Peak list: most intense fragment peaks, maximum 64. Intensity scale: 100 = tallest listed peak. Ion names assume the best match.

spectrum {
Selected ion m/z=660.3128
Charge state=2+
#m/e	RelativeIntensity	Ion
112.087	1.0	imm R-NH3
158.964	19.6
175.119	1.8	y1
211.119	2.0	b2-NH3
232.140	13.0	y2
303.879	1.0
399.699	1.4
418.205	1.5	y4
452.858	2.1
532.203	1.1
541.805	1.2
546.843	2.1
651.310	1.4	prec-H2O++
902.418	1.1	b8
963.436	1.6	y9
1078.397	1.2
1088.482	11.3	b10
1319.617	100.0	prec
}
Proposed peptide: ARESSIEEAN(deam)GR
Confidence: 90%
Mods: deamidation on N10 | Chemical formula: C51H86N18O23 | Calculated mass: 1318.6113 Da | Intensity explained: 82% | Bond coverage: 4 of 11 | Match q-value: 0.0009

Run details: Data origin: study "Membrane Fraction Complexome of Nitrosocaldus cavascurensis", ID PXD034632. The sample was obtained from Candidatus Nitrosocaldus cavascurensis. Experimental condition: material: cell membrane fraction; medium: freshwater medium with 1 mM ammonium chloride and 1 mM pyruvate; setting: bioreactor batch culture at 68 °C, pH 7.0; extract: n-dodecyl-beta-D-maltoside solubilized membrane proteins, blue-native PAGE gel bands. The digest was prepared with trypsin. MS used: Q Exactive HF. These are deconvoluted peaks, so an ion of higher charge, the precursor included, can appear at its 1+ m/z.